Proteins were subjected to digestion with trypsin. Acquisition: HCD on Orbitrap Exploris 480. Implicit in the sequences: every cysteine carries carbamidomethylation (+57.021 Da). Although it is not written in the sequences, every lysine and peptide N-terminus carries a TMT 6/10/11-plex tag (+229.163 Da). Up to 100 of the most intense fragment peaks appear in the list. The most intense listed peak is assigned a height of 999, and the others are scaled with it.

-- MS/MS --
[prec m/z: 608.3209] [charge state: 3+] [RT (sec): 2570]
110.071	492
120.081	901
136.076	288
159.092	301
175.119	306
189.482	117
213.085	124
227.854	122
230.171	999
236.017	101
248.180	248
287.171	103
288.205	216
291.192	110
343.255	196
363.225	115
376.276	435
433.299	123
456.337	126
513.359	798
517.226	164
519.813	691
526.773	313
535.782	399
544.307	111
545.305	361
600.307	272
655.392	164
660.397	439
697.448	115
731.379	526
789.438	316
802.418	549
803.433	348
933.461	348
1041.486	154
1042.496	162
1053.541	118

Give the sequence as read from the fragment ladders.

The precursor sits at m/z 608.3209 with charge 3+, so the neutral mass is 1821.941 Da.

From a start of water plus a proton (19.018), the y ions read from the C-terminal end:
y1 175.119: +156.101 = R
y2 288.205: +113.086 = L/I
y4 545.305: +257.100 = a gap consistent with A + W, or C(+57.02) + P, or E + Q
y5 731.379: +186.074 = W
y6 802.418: +71.039 = A
y7 933.461: +131.043 = M
Last y ion to MH+: 889.49 = unidentified residues

b series, N-terminal residue first, counted from a proton (1.007):
b1 343.255: +342.248 = L/I with the terminal +229.16
b2 456.337: +113.082 = L/I
b3 513.359: +57.022 = G
b4 660.397: +147.038 = M(+15.99)
b5 789.438: +129.041 = E

Given the precursor mass, the b ion at 789.438 and the y ion at 933.461 break bonds that are 101.06 apart: T

From these steps alone: LLGM[+15.9949]ETMAW[257.100]LR. Leu and Ile weigh the same, so both are written L.

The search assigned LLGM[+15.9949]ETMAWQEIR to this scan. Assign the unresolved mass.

- QE: calculated 257.101, observed 257.100
Its calculated mass is 1821.932 Da, and the precursor gives 1821.941.

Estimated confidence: 99%
Fragment assignments:
230.171: tag ion
513.359: b3
802.418: y6
731.379: y5
660.397: b4
545.305: y4
933.461: y7
789.438: b5
175.119: y1
159.092: imm. W
288.205: y2
343.255: b1
517.226: internal MAWQ
456.337: b2